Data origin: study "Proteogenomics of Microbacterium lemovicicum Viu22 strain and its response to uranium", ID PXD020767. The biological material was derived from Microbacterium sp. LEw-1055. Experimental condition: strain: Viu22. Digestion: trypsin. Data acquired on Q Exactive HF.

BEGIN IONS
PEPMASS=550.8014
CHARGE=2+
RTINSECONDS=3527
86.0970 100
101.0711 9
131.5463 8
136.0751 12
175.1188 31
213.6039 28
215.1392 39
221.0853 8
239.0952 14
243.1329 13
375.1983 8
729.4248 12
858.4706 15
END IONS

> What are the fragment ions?
Imm-L/I at 86.0970 | Imm-Q at 101.0711 | y1 at 175.1188 | a2 at 215.1392 | b2 at 243.1329 | y3 at 375.1983 | y6 at 729.4248 | y7 at 858.4706

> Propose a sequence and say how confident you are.
LEELQLAER
Conf.: 99%

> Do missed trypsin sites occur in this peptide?
No, none.